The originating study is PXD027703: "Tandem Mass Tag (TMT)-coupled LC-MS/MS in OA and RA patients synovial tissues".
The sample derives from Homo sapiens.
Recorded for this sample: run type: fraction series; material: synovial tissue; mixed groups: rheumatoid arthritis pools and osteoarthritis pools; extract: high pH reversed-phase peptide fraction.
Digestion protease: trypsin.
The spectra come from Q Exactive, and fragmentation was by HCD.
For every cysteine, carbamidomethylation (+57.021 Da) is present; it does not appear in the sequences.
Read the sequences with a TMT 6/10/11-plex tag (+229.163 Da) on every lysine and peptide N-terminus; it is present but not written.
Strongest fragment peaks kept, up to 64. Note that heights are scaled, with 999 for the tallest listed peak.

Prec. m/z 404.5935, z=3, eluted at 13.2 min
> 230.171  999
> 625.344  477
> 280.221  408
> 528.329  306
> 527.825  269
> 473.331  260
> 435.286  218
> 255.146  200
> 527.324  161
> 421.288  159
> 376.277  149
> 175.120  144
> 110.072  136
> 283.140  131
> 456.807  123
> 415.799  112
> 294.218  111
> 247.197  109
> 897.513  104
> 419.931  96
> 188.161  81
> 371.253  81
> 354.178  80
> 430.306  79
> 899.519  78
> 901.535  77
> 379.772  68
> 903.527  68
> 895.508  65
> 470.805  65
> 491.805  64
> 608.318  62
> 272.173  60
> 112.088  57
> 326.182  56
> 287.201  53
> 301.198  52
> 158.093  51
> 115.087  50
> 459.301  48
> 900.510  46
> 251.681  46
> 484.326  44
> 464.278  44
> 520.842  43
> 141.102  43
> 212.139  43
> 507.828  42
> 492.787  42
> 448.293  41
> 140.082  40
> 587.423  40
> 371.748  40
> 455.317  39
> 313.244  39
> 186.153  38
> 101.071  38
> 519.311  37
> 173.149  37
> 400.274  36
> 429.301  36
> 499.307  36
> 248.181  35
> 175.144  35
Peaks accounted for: 175.12 y1 | 272.17 y2 | 625.34 y6 | 587.42 b1 | 294.22 b1++ | 371.25 b3++ | 470.81 b5++ | 158.09 y1-NH3 | 255.15 y2-NH3 | 608.32 y6-NH3 | 101.07 Q immonium | 112.09 R-NH3 immonium | 230.17 tag ion
Proposed sequence: KPGAQPR (prob. 80%)
Measured neutral mass: 1210.759 Da